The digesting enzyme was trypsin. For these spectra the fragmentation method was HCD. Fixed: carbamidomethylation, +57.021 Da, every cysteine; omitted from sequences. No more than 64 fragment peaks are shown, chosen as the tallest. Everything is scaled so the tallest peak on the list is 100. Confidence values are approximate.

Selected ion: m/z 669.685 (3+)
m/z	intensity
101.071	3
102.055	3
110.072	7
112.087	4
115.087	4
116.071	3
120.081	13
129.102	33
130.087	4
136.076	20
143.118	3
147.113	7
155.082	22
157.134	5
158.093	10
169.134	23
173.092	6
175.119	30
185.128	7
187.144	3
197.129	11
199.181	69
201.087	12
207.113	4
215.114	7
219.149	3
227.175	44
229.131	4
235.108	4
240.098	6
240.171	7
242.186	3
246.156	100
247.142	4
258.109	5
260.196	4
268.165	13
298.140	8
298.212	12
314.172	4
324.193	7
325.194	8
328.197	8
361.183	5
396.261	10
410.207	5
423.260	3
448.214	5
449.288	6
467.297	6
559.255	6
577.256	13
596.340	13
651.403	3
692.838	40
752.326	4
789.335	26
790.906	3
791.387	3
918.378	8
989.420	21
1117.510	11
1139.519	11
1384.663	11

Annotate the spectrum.
175.12 (y1 +R), 246.16 (y2 +A), 361.18 (y3 +N(+0.98)), 448.21 (y4 +S), 577.26 (y5 +E), 789.34 (y7 +PD), 918.38 (y8 +E), 989.42 (y9 +A), 1117.51 (y10 +K), 559.26 (y10 2+), 1384.66 (y13 +PGI), 692.84 (y13 2+), 790.91 (y15 2+ +PV), 227.18 (b2 +LL), 298.21 (b3 +A), 158.09 (y1-NH3), 229.13 (y2-NH3), 199.18 (a2), 155.08 (int(PG)), 157.13 (int(LA-CO)), 169.13 (int(PV-CO)), 173.09 (int(AE-CO)), 185.13 (int(LA)), 197.13 (int(PV)), 201.09 (int(AE)), 242.19 (int(IK)), 268.17 (int(PGI)), 298.14 (int(AEP)), 314.17 (int(LAE)), 396.26 (int(PGIK)), 467.30 (int(PGIKA)), 596.34 (int(PGIKAE)), 102.06 (immonium E), 112.09 (immonium R-NH3)

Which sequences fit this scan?
- LLAEPVPGIKAEPDESN(+0.98)AR: almost certain

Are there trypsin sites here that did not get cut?
1 altogether: after K10.

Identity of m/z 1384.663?
The peak at m/z 1384.663 is assigned to y13, which represents the last 13 residues (PGIKAEPDESNAR), charge 1+.

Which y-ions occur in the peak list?
y1, y2, y3, y4, y5, y7, y8, y9, y10, y13 and y15.

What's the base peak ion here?
That peak, m/z 246.156, is y2: the last 2 residues (AR), charge 1+.